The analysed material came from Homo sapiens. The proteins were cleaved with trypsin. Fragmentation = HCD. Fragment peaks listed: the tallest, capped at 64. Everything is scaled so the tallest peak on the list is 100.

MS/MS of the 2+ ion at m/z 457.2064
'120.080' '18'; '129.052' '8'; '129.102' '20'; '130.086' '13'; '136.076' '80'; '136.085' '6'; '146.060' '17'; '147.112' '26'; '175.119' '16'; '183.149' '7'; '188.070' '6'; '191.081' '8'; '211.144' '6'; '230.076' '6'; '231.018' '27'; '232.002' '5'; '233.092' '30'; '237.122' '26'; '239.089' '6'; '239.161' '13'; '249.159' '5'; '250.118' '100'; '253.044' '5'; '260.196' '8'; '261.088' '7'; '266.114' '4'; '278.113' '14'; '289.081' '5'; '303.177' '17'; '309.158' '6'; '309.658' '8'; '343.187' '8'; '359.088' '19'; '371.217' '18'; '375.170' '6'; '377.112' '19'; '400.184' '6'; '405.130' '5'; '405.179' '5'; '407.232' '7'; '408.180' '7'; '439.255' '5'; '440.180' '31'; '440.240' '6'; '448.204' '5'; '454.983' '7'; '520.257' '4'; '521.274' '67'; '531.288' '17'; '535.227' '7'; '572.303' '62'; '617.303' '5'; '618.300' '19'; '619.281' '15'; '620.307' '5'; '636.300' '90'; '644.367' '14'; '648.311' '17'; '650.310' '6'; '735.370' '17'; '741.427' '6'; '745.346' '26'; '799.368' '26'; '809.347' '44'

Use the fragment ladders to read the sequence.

Precursor m/z = 457.2064, charge = 2+, neutral mass = 912.398 Da.

y series, C-terminal residue first, counted from water plus a proton (19.018):
y1 147.112: +128.094 = K
y2 260.196: +113.084 = L/I
y3 407.232: +147.036 = M(+15.99)
y4 521.274: +114.042 = N
y5 636.300: +115.026 = D
y6 799.368: +163.068 = Y
Remainder from the last y ion to MH+: 114.04 = N

The match is NYDNM(ox)LK (calculated mass 912.401 Da). These steps cannot tell L from I.

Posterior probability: 0.99
Identified fragments: 129.102 (y_1-H2O), 130.086 (y_1-NH3), 136.076 (imm Y), 147.112 (y_1), 230.076 (DN internal), 250.118 (a_2), 260.196 (y_2), 261.088 (b_2-NH3), 278.113 (b_2), 375.170 (NM(ox)L internal), 377.112 (DNM(ox) internal), 400.184 (y_6^2+), 407.232 (y_3), 448.204 (prec-H2O^2+), 521.274 (y_4), 572.303 (y_5-CH4SO), 636.300 (y_5), 735.370 (y_6-CH4SO), 799.368 (y_6)